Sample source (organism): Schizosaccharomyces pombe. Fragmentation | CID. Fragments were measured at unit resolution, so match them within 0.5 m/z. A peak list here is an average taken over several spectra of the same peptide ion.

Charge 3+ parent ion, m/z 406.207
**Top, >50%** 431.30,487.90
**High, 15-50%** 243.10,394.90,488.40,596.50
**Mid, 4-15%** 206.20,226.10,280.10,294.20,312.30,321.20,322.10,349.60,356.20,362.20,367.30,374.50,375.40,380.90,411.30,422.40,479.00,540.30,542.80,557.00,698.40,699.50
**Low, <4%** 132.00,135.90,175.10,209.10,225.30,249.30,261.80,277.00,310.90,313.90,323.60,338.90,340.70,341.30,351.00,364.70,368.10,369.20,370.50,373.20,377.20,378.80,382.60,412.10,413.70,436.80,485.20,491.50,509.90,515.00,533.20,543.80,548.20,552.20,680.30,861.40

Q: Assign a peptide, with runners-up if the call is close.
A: {"NQIYGTEVHR": "secure"}

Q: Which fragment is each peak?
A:
- y1, 175.10
- y3^2, 206.20
- b2-17, 226.10
- b2, 243.10
- y2-18, 294.20
- y2 or y5-18^2, 312.30
- y5^2, 321.20
- y6^2, 349.60
- b3, 356.20
- b7-18^2, 394.90
- y3, 411.30
- y3+i, 412.10
- y7-18^2, 422.40
- y7^2, 431.30
- y8-18^2, 479.00
- y8^2, 487.90
- y4, 540.30
- y6, 698.40
- y6+i, 699.50
- y7, 861.40

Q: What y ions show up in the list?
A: y1, y3, y4, y5, y6, y7 and y8.

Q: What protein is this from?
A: Delta(24(24(1)))-sterol reductase (sts1, P36209), residues 338 to 347.